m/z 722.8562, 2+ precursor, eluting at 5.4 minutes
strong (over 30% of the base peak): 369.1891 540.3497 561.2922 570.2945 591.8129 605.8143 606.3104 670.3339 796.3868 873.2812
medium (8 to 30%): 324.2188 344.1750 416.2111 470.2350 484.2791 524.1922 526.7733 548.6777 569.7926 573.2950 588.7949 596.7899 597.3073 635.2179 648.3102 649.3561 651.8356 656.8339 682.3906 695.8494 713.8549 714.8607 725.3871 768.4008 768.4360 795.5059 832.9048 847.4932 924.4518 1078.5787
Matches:
1) RPDTPGTAQKSAES (99%)
Modifications: none; Formula: C58H97N19O24; Source protein: Protein phosphatase 1 regulatory subunit 1A (Ppp1r1a, Q9ERT9); Residues: 126-139; Order not shown by the fragments: R1-D3, P5-A8
Assignments:
670.3339 → b13++
606.3104 → b12++ 13C
605.8143 → b12++
561.2922 → b11-H2O++
369.1891 → b3+
796.3868 → b8+
570.2945 → b11++
597.3073 → b12-NH3++
416.2111 → int. KSAE
924.4518 → b9+
470.2350 → b4+
526.7733 → b10++
713.8549 → p-H2O++
768.4008 → a8+

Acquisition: The sample derives from Mus musculus. Sample conditions: material: kidney; extract: endogenous peptide extract. Undigested sample; no protease applied. Spectra from timsTOF HT.